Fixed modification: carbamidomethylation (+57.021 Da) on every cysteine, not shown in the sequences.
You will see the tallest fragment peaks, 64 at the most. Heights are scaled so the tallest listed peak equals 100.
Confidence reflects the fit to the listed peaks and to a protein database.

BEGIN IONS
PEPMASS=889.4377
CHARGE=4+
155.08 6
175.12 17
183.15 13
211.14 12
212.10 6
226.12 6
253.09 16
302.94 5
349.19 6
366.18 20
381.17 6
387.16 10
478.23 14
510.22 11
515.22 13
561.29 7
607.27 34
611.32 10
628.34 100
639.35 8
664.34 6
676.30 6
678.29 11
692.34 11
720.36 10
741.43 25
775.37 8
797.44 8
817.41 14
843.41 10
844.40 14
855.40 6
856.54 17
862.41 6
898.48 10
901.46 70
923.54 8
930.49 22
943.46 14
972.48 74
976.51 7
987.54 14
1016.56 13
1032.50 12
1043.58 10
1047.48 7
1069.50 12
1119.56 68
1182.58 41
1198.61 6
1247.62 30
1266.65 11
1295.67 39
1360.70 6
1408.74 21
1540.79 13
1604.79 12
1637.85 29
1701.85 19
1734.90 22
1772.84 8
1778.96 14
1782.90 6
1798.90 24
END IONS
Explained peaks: 155.08 internal PG | 175.12 y1 | 183.15 internal LP-CO | 211.14 internal LP | 212.10 internal PN | 253.09 b2 | 349.19 internal PPPG | 366.18 b3 | 478.23 internal PPPGE | 510.22 internal PPGEE | 607.27 internal PPPGEE | 611.32 y5-NH3 | 628.34 y5 | 741.43 y6 | 901.46 y7 | 1069.50 b10 | 1119.56 y9 | 1182.58 b11 | 1247.62 y10 | 1295.67 b12 | 1360.70 y11 | 1408.74 b13 | 1540.79 y13-CH4SO | 1604.79 y13 | 1637.85 y14-CH4SO | 1701.85 y14 | 1734.90 y15-CH4SO | 1798.90 y15
Best hit: DHLPPPGEEPLILMCGPPPM[+15.9949]IQFACLPNLER - tentative, 55%; DHLPPPGEEPLILM[+15.9949]CGPPPMIQFACLPNLER - tentative, 45%

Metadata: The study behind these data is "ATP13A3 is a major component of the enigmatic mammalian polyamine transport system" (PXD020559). Sample organism: Cricetulus griseus. The sample: strain: CHO cells; material: cells; extract: membrane fraction. The peptides come from proteins digested with trypsin. The measurements were made on Q Exactive HF. The software merged each recognised isotope cluster into one peak at charge 1.